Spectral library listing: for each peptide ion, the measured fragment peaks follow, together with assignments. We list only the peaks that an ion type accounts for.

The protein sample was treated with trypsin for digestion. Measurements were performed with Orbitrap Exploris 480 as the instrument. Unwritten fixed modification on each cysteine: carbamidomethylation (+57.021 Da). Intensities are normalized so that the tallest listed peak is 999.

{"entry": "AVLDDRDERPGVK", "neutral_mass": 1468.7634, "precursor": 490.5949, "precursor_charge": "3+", "mz": [129.102,130.086,143.118,147.113,171.113,246.182,400.255,685.398,785.378,956.526,1054.524,1071.553,1169.552,1186.580,1282.641,1299.663,1398.732], "abundance": [172,38,247,68,47,58,24,100,44,77,56,390,36,155,127,999,171], "ann": ["y1-H2O","y1-NH3","a2","y1","b2","y2","y4","y6","b7","y8","y9-NH3","y9","y10-NH3","y10","y11-NH3","y11","y12"]}
Reliability: 99%

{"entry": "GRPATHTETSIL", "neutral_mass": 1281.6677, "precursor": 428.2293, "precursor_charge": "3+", "mz": [110.071,132.102,620.326,693.378,703.363,721.376,822.421,832.405,850.413,933.453,951.461,1020.489,1038.501], "abundance": [212,703,596,137,303,633,190,456,834,884,331,999,307], "ann": ["imm. H","y1","b6","a7","b7-H2O","b7","a8","b8-H2O","b8","b9-H2O","b9","b10-H2O","b10"]}
Reliability: 99%

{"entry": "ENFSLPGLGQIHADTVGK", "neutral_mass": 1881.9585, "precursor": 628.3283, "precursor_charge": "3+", "mz": [120.081,129.102,147.113,204.134,244.093,727.375,840.459,1025.538,1195.654,1292.701,1405.775], "abundance": [759,211,137,132,108,171,103,208,182,999,144], "ann": ["imm. F","y1-H2O","y1","y2","b2","y7","y8","y10","y12","y13","y14"]}
Reliability: 99%

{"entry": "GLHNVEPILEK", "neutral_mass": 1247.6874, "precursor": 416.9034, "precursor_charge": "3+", "mz": [110.071,129.102,130.086,143.118,147.113,183.149,211.144,215.139,243.134,252.109,258.145,276.156,290.162,308.171,324.228,374.194,389.239,394.220,422.214,453.270,493.288,502.323,504.256,521.282,599.376,622.332,650.325,710.406], "abundance": [117,104,98,39,202,225,229,55,58,79,146,160,50,152,119,63,452,53,331,127,585,206,52,399,999,186,169,71], "ann": ["imm. H","y1-H2O","y1-NH3","a2","y1","internal-PI-CO","internal-PI","internal-LE-CO","internal-LE","internal-HN","y2-H2O","y2","b3-H2O","b3","internal-PIL","b7(2+)","y3","a4","b4","internal-EPIL","a5","y4","b5-NH3","b5","y5","a6","b6","y6-H2O"]}
Reliability: 99%